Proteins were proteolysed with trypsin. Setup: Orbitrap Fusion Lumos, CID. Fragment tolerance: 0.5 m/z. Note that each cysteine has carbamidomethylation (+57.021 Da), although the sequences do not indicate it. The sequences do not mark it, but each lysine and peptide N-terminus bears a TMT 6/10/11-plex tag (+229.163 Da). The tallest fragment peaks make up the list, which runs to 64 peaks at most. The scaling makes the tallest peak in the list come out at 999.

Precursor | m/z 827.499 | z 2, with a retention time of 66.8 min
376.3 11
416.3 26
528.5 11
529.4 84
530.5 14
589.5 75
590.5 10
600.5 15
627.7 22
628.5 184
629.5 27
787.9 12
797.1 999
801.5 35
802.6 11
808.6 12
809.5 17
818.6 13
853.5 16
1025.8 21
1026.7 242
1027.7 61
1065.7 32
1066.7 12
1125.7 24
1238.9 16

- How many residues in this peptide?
  The peptide is 12 residues long.

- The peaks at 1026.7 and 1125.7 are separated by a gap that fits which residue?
  Subtraction gives 99.0, which matches the residue mass of valine (V) (99.1).

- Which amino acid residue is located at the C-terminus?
  The residue is lysine (K).

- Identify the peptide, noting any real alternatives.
  SVLVPQPDGGVK (prob. 99%)

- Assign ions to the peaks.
  y8 at 1026.7, b4 at 628.5, b3 at 529.4, y4 at 589.5, y8 M+1 at 1027.7, y6 at 801.5, b8 at 1065.7, b4 M+1 at 629.5, b2 at 416.3, y9 at 1125.7, b3 M+1 at 530.5, b8 M+1 at 1066.7, y6 M+1 at 802.6, y1 at 376.3, y4 M+1 at 590.5

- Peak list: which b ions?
  b2, b3, b4 and b8.